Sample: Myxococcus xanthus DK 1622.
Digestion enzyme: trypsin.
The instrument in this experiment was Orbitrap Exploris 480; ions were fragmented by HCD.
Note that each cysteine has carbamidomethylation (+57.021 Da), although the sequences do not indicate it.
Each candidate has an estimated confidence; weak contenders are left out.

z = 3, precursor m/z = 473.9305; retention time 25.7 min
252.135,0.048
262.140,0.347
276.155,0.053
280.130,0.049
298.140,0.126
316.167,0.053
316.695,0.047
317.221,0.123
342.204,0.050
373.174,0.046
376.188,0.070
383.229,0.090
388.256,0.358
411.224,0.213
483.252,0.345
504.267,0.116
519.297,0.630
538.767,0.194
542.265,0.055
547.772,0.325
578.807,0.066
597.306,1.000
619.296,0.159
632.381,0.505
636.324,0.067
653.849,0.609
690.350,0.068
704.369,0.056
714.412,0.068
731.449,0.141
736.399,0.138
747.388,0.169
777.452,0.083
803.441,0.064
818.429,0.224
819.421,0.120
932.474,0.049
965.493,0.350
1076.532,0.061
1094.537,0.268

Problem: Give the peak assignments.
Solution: y2 (262.140); int. LVE (342.204); y3-H2O (373.174); int. VEF (376.188); y8++ (483.252); y4 (504.267); y9-H2O++ (538.767); y9++ (547.772); y10++ (597.306); y5 (619.296); y11++ (653.849); y6 (747.388); y7 (818.429); y8 (965.493); y9-H2O (1076.532); y9 (1094.537)

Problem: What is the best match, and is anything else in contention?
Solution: ILVEFAKDIEDK
Estimated confidence: 0.99

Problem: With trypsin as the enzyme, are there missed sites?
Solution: After K7; 1 in total.

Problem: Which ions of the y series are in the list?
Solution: y2, y4, y5, y6, y7, y8, y9, y10 and y11.

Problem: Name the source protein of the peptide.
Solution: Large ribosomal subunit protein uL10 (rplJ, Q1D7U5), residues 93 to 104.